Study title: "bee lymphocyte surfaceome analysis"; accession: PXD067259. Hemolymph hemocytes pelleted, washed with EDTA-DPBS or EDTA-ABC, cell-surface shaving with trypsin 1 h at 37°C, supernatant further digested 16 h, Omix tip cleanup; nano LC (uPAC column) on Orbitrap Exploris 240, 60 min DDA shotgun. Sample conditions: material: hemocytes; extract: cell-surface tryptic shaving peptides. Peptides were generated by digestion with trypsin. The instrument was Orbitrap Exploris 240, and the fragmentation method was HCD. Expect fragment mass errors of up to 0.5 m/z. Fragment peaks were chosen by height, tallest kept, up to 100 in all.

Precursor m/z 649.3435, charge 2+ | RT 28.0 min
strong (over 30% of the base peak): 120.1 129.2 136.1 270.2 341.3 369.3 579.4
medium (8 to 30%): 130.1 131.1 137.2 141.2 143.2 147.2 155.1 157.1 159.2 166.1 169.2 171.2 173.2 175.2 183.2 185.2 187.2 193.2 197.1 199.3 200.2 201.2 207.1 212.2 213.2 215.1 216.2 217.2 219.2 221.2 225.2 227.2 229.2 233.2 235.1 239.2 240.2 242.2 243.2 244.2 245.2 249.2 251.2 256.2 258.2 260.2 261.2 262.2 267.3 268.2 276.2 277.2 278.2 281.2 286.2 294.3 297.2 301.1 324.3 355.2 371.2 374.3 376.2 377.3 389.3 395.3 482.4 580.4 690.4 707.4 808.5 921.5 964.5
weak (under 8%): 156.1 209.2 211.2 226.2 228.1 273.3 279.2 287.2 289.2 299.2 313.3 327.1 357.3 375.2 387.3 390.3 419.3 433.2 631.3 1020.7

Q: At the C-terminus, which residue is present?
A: The residue is lysine (K).

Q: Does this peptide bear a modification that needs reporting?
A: Modifications to report: none.

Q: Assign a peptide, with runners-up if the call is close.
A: LGYGSIQPSTFK (0.99)

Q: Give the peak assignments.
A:
m/z 120.1: imm F
m/z 129.2: y1-H2O
m/z 136.1: imm Y
m/z 143.2: a2
m/z 147.2: y1
m/z 171.2: b2
m/z 276.2: y2-H2O
m/z 277.2: y2-NH3
m/z 294.3: y2
m/z 395.3: y3
m/z 482.4: y4
m/z 579.4: y5
m/z 580.4: y5 iso1
m/z 707.4: y6
m/z 964.5: y9

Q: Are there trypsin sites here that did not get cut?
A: Missed cleavages: none.

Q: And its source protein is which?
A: Ribosomal RNA-processing protein 42 (LOC411836, A0A7M7MNL6), residues 242 to 253.

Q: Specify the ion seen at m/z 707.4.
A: The signal at m/z 707.4 is annotated y6: the last 6 residues (QPSTFK), charge 1+.

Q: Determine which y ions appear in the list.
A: y1, y2, y3, y4, y5, y6 and y9.